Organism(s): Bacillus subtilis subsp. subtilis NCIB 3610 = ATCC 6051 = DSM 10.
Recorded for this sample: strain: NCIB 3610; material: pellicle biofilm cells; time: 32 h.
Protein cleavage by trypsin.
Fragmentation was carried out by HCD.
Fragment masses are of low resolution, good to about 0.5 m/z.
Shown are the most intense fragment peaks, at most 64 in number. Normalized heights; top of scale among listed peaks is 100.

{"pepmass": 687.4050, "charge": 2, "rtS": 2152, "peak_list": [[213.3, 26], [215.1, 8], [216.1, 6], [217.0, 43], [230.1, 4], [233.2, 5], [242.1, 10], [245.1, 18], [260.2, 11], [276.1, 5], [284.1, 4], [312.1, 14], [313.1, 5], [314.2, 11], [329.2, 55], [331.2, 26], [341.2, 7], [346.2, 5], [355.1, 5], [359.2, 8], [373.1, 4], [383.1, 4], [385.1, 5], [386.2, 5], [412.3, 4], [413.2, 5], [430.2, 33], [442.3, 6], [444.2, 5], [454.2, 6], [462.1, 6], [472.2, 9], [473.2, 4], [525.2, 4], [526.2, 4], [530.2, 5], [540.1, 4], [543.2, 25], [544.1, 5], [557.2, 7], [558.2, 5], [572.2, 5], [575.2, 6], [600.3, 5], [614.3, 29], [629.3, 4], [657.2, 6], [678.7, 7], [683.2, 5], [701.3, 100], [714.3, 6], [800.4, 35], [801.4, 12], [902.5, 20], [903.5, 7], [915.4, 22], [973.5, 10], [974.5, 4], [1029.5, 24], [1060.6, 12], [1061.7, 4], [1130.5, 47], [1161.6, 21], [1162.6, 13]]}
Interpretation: VITSATSNGALVLK
Estimated confidence: 99%
Mods: none
Molecular formula: C60H108N16O20
Calculated mass: 1372.7926 Da
Matched intensity: 27%
Backbone bonds with an ion: 8 of 13
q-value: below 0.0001
Protein's organism: Bacillus subtilis
Measured neutral mass: 1372.795 Da
Stretches of unproven order: V1-I2, A5-S7, A10-L11, L13-K14
Assignments: b2 at 213.3, y2-H2O at 242.1, y2 at 260.2, b3 at 314.2, y3-H2O at 341.2, y3 at 359.2, a4 at 373.1, b4-H2O at 383.1, a5 at 444.2, b5 or y4 at 472.2, y5-NH3 at 526.2, y5 at 543.2, y5 isotope at 544.1, y6 at 600.3, y7 at 714.3, y9 or b10 at 902.5, y10 at 973.5, y10 isotope at 974.5, y11 at 1060.6, y11 isotope at 1061.7, y12 at 1161.6, y12 isotope at 1162.6